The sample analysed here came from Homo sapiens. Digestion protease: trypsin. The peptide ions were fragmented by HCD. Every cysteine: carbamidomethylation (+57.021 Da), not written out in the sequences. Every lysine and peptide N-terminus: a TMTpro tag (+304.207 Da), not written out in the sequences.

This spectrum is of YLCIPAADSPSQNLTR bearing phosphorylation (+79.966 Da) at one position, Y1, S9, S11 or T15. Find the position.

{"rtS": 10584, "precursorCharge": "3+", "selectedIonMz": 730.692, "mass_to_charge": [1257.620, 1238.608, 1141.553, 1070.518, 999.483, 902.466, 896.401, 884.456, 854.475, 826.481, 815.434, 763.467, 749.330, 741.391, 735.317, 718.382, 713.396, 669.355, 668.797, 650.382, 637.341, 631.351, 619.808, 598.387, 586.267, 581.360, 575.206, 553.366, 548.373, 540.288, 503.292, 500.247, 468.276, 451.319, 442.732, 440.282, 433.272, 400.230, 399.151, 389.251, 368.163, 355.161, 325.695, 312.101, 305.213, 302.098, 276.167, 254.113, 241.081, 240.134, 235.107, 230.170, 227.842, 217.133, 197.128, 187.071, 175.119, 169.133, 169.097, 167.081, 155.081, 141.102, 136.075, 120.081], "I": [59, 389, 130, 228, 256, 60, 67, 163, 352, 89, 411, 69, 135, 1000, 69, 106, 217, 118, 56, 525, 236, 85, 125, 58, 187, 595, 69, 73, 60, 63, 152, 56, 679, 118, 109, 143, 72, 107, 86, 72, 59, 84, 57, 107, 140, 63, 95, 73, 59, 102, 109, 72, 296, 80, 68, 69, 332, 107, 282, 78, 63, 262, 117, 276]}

YLCIPAADS[Phospho]PSQNLTR, with S9 as the site. A modification at S9 accounts for y6 at 718.382 and y7 at 815.434, whereas one at S11 does not. S9 accounts for y4 at 503.292, y6 at 718.382 and y7 at 815.434, which T15 cannot do. b1 at 468.276, b2 at 581.360 and b3 at 741.391 can be matched with the modification on S9, but not with it on Y1.

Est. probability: 99%
Fragment assignments: 136.075: imm(Y); 141.102: internal PA-CO; 169.097: internal PA; 175.119: y1; 187.071: internal AD; 240.134: internal PAA; 276.167: y2; 305.213: intact tag; 355.161: internal PAAD; 389.251: y3; 440.282: a1; 442.732: y8-H3PO4++; 468.276: b1; 500.247: y9-H3PO4++; 503.292: y4; 553.366: a2; 581.360: b2; 619.808: y12-H3PO4++; 631.351: y5; 668.797: y12++; 713.396: a3; 718.382: y6; 741.391: b3; 815.434: y7; 826.481: a4; 854.475: b4; 884.456: y8-H3PO4; 999.483: y9-H3PO4; 1070.518: y10-H3PO4; 1141.553: y11-H3PO4; 1238.608: y12-H3PO4